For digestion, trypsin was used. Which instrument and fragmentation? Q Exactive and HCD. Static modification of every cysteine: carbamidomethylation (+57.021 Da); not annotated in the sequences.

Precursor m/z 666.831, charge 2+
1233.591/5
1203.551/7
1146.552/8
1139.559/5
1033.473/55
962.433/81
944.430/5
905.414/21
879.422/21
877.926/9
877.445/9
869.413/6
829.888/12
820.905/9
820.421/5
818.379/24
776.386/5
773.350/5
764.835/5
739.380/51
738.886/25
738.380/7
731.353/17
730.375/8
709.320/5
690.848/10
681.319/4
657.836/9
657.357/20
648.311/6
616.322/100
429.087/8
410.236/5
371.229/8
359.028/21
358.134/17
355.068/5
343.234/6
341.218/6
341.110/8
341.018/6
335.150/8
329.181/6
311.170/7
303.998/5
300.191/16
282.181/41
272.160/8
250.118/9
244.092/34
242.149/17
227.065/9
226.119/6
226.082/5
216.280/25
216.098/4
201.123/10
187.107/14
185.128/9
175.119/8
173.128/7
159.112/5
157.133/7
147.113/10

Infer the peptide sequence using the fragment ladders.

A neutral mass of 1331.647 Da follows from the precursor at m/z 666.831 with charge 2+.

y ions, from the C-terminus, starting at water plus a proton (19.018):
y1 175.119: +156.101 = R
y2 335.150: +160.031 = C(+57.02)
y ion 616.322: +281.172 = a stretch of undetermined residues
y ion 731.353: +115.031 = D
y ion 818.379: +87.026 = S
y ion 905.414: +87.035 = S
y ion 962.433: +57.019 = G
y ion 1033.473: +71.040 = A
y ion 1146.552: +113.079 = L/I
y ion 1233.591: +87.039 = S
From the last y ion to the whole peptide (MH+): 99.06 = V

In the b series, reading runs from the N-terminus and begins at a proton (1.007):
b2 187.107: +186.100 = a gap that fits S + V (order open)
b3 300.191: +113.084 = L/I
b4 371.229: +71.038 = A

These singly charged ions give only part of the sequence: VSLAGSSD[281.172]CR. Any L could be I.

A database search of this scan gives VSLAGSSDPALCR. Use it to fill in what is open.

281.172 = PAL (calculated 281.174)
Its calculated mass is 1331.650 Da, and the precursor gives 1331.647.

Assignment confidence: 99%
Annotation: 175.119 y1; 335.150 y2; 616.322 y5; 731.353 y6; 818.379 y7; 905.414 y8; 962.433 y9; 1033.473 y10; 1146.552 y11; 1233.591 y12; 187.107 b2; 300.191 b3; 371.229 b4; 944.430 y9-H2O; 282.181 b3-H2O; 410.236 b5-H2O; 159.112 a2; 343.234 a4; 157.133 int. LA-CO; 173.128 int. SL-CO; 185.128 int. LA; 201.123 int. SL; 216.098 int. AGS; 242.149 int. LAG; 272.160 int. SLA; 329.181 int. SLAG